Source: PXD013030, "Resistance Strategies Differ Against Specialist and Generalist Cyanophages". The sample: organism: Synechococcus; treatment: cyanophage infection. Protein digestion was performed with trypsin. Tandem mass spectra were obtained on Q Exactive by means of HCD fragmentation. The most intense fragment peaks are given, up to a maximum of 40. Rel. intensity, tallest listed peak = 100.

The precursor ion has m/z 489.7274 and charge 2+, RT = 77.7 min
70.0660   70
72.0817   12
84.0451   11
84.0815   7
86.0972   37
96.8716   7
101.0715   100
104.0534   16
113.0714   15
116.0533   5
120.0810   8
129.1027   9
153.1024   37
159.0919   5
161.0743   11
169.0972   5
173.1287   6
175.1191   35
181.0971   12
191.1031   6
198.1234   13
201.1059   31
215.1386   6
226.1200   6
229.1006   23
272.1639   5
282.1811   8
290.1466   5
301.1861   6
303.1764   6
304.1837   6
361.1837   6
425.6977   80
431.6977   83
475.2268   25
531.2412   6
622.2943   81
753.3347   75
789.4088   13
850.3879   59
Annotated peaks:
175.1191: y1
290.1466: y2
361.1837: y3
475.2268: y4
622.2943: y5
753.3347: y6
850.3879: y7
425.6977: y7++
226.1200: b2
101.0715: a1
198.1234: a2
201.1059: int PM-CO
229.1006: int PM
70.0660: imm. P
104.0534: imm. M
120.0810: imm. F
Proposed sequence: [Carbamidomethyl]-APMFNADR (85%)
Mods: carbamidomethylation on the N-terminus
Formula: C41H63N13O13S
Bonds covered: 7 of 7
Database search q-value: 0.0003